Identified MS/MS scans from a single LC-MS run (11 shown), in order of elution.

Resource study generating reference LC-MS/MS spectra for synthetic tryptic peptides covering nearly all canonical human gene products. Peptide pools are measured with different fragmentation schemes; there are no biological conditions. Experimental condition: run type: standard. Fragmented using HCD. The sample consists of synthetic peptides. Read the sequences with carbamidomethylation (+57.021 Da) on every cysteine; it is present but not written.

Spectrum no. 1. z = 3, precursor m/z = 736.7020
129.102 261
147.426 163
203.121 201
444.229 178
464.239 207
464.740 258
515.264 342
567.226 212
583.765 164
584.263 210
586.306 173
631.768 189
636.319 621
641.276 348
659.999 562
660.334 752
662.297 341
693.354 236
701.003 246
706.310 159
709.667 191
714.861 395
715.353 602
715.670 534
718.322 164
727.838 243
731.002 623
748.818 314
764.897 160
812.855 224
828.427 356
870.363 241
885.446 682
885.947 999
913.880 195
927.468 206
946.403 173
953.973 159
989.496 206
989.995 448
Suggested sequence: MVAHNQVAADNAVSTAAEPRR (probable)
Assigned peaks: y11²⁺ at 586.306, y14²⁺ at 714.861, y16²⁺ at 828.427, y17²⁺ at 885.446, y18²⁺ at 953.973, y18³⁺ at 636.319, y19²⁺ at 989.496, y19³⁺ at 659.999, a2 at 203.121, y19³⁺ 13C at 660.334, y17²⁺ 13C at 885.947, y19²⁺ 13C at 989.995

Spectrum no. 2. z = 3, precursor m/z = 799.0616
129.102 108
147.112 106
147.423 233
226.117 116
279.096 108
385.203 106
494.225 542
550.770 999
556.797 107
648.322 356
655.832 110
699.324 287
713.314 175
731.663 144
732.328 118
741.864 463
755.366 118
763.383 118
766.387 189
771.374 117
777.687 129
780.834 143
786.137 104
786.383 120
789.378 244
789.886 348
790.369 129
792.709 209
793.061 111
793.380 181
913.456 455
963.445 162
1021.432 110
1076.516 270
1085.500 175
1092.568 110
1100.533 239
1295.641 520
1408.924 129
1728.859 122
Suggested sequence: HDRHQGQQLPLGDPSCVPTPR (probable)
Assigned peaks: y8 at 913.456, y10 at 1085.500, y12 at 1295.641, y12²⁺ at 648.322, b8²⁺ at 494.225, b9 at 1100.533, b9²⁺ at 550.770, b11²⁺ at 655.832, b13²⁺ at 741.864, b17²⁺ at 963.445, b6-H2O at 713.314, p-H2O³⁺ at 793.061, p-NH3³⁺ at 793.380

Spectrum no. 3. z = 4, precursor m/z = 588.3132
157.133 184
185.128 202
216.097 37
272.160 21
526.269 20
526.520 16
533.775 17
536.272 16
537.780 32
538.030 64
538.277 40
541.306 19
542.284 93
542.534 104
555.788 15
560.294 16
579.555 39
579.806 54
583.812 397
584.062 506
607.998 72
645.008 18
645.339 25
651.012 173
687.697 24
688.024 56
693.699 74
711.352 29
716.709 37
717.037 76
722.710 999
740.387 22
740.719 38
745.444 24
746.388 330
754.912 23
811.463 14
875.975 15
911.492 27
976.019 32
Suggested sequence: LASQEAELQLRNHDAEALITK (probable)
Assigned peaks: y7 at 745.444, y13²⁺ at 754.912, y14³⁺ at 541.306, y15²⁺ at 875.975, y16²⁺ at 911.492, y16³⁺ at 607.998, y17²⁺ at 976.019, y17³⁺ at 651.012, y18³⁺ at 693.699, y19³⁺ at 722.710, y19⁴⁺ at 542.284, y20³⁺ at 746.388, b2 at 185.128, b3 at 272.160, a2 at 157.133, p-H2O⁴⁺ at 583.812, p-NH3⁴⁺ at 584.062, int SQ at 216.097, y19⁴⁺ 13C at 542.534

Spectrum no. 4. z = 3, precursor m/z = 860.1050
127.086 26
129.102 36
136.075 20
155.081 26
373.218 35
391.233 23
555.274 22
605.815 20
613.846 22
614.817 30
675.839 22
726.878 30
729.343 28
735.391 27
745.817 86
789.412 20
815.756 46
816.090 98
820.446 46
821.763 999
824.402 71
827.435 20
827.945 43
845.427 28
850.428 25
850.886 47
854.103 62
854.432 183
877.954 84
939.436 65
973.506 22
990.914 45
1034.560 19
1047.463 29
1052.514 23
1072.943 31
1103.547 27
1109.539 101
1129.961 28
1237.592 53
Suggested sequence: DPTYRPLKQELQGLDYCKPTR (probable)
Assigned peaks: y3 at 373.218, y6 at 824.402, y7 at 939.436, y8 at 1052.514, y9 at 1109.539, y9²⁺ at 555.274, y10 at 1237.592, y11²⁺ at 675.839, y16²⁺ at 973.506, y19³⁺ at 789.412, y20³⁺ at 821.763, b10²⁺ at 614.817, b12²⁺ at 735.391, b14²⁺ at 820.446, b15²⁺ at 877.954, b18²⁺ at 1103.547, b10-H2O²⁺ at 605.815, b12-NH3²⁺ at 726.878, p-H2O³⁺ at 854.103, p-NH3³⁺ at 854.432, immonium Y at 136.075

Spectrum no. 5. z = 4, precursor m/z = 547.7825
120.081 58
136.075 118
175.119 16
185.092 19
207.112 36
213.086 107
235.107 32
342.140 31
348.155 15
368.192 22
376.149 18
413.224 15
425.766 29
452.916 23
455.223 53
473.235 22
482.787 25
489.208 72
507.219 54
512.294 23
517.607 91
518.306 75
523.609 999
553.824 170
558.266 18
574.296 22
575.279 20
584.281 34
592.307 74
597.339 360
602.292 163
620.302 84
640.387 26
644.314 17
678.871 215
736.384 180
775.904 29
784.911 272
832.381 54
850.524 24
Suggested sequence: FSGTGGLPDYSAANPIKVTHR (secure)
Assigned peaks: y1 at 175.119, y3 at 413.224, y4 at 512.294, y5 at 640.387, y7 at 850.524, y7²⁺ at 425.766, y8²⁺ at 482.787, y9²⁺ at 518.306, y10²⁺ at 553.824, y11²⁺ at 597.339, y12²⁺ at 678.871, y12³⁺ at 452.916, y13²⁺ at 736.384, y14²⁺ at 784.911, y14³⁺ at 523.609, b2 at 235.107, b6 at 507.219, b7 at 620.302, b9 at 832.381, y14-H2O²⁺ at 775.904, b6-H2O at 489.208, b7-H2O at 602.292, a2 at 207.112, a7 at 592.307, int PD-CO at 185.092, int PD at 213.086, int PDY at 376.149, immonium F at 120.081, immonium Y at 136.075

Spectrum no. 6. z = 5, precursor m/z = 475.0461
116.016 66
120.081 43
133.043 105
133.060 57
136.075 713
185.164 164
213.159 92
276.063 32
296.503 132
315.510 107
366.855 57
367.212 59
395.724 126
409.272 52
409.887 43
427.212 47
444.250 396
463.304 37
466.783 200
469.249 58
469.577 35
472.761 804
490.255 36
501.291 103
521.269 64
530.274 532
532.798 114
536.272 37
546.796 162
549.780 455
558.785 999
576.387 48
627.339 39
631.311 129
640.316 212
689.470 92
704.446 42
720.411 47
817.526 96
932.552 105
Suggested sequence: LVLHILQDCYGDGPGPARHPR (secure)
Assigned peaks: y6²⁺ at 367.212, y7²⁺ at 395.724, y8²⁺ at 444.250, y8³⁺ at 296.503, y9²⁺ at 472.761, y9³⁺ at 315.510, y10²⁺ at 530.274, y11²⁺ at 558.785, y12²⁺ at 640.316, y12³⁺ at 427.212, b2 at 213.159, b4 at 463.304, b5 at 576.387, b6 at 689.470, b7 at 817.526, b7²⁺ at 409.272, b8 at 932.552, b8²⁺ at 466.783, b9²⁺ at 546.796, y10-H2O²⁺ at 521.269, y11-H2O²⁺ at 549.780, y12-H2O²⁺ at 631.311, a2 at 185.164, int DC at 276.063, immonium C(cam) at 133.043, immonium Y at 136.075

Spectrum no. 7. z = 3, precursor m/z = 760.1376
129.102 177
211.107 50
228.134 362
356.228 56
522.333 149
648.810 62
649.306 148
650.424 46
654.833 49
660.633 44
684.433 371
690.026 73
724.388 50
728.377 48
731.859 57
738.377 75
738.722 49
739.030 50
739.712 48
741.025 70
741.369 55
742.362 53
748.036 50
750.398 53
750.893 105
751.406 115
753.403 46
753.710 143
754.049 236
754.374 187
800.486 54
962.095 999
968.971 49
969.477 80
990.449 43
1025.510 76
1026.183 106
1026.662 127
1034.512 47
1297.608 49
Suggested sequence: VQKPLLQAPFLPPKAPPPVIK (probable)
Assigned peaks: y6 at 650.424, y10²⁺ at 522.333, y15²⁺ at 800.486, y18²⁺ at 962.095, y19³⁺ at 684.433, b2 at 228.134, b3 at 356.228, y1-H2O at 129.102, b2-NH3 at 211.107

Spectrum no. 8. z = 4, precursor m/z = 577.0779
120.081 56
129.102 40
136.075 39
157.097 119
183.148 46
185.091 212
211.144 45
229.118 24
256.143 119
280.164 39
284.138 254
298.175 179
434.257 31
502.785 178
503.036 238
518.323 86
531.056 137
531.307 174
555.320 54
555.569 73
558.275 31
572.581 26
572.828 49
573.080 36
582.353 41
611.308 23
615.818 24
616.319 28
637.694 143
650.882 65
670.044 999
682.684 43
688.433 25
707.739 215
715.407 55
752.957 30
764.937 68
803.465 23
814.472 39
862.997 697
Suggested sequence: SPLPWPVVEHQPRLGPGVALR (secure)
Assigned peaks: y10²⁺ at 518.323, y11²⁺ at 582.353, y12²⁺ at 650.882, y12³⁺ at 434.257, y13²⁺ at 715.407, y14²⁺ at 764.937, y15²⁺ at 814.472, y16²⁺ at 862.997, y17³⁺ at 637.694, y18³⁺ at 670.044, y18⁴⁺ at 502.785, y19³⁺ at 707.739, y19⁴⁺ at 531.056, y20⁴⁺ at 555.320, b2 at 185.091, b3 at 298.175, b3-H2O at 280.164, a2 at 157.097, int PL-CO at 183.148, int PL at 211.144, int VE at 229.118, int PW-CO at 256.143, int PW at 284.138, y18⁴⁺ 13C at 503.036, y19⁴⁺ 13C at 531.307, y20⁴⁺ 13C at 555.569

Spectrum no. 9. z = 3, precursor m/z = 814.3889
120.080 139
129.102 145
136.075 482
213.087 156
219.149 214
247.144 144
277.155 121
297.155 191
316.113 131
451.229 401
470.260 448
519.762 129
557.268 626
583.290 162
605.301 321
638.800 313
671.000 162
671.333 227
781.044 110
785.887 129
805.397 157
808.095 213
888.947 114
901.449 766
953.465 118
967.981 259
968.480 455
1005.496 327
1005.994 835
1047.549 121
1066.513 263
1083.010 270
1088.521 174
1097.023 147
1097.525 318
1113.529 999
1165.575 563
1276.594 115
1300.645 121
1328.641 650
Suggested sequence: YLGFGRDAWVYPDPAQPGFER (probable)
Assigned peaks: y3 at 451.229, y5 at 605.301, y8 at 901.449, y10 at 1113.529, y10²⁺ at 557.268, y11 at 1276.594, y11²⁺ at 638.800, y19²⁺ at 1083.010, b2 at 277.155, b9 at 1066.513, b10 at 1165.575, b10²⁺ at 583.290, b11 at 1328.641, a11 at 1300.645, int PD at 213.087, int PAQ at 297.155, immonium F at 120.080, immonium Y at 136.075

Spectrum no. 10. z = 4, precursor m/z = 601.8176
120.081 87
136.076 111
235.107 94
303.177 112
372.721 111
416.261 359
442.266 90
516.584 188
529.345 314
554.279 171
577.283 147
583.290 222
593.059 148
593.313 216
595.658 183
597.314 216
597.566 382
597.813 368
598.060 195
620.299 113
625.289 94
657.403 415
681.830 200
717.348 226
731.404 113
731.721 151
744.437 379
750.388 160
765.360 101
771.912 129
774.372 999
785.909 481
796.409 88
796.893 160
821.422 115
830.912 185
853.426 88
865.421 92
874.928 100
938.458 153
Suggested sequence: EKHCSANHTALIANLSQILQR (probable)
Assigned peaks: y2 at 303.177, y3 at 416.261, y4 at 529.345, y5 at 657.403, y6 at 744.437, y6²⁺ at 372.721, b11²⁺ at 625.289, b12²⁺ at 681.830, b13²⁺ at 717.348, b14²⁺ at 774.372, b14³⁺ at 516.584, b15²⁺ at 830.912, b15³⁺ at 554.279, b16³⁺ at 583.290, b17²⁺ at 938.458, b14-H2O²⁺ at 765.360, b16-H2O²⁺ at 865.421, p-H2O⁴⁺ at 597.314, p-NH3⁴⁺ at 597.566, int LSQI at 442.266, p-NH3⁴⁺ 13C at 597.813, p-NH3⁴⁺ 13C2 at 598.060

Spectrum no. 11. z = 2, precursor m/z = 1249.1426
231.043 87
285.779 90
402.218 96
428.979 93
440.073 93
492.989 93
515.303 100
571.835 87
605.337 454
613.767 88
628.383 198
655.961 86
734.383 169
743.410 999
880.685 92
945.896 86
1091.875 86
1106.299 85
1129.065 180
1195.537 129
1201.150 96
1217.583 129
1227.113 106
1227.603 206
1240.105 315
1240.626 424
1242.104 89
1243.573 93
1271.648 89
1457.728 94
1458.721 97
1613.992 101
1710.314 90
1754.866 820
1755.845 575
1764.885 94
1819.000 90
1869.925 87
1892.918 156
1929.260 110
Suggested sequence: LKCLLDPAESVLNYFEPYLGR (probable)
Assigned peaks: y5 at 605.337, y6 at 734.383, y10 at 1271.648, y12 at 1457.728, y15 at 1754.866, y16 at 1869.925, b3 at 402.218, b4 at 515.303, b5 at 628.383, b6 at 743.410, b16 at 1892.918, p-NH3²⁺ at 1240.626, y12 13C at 1458.721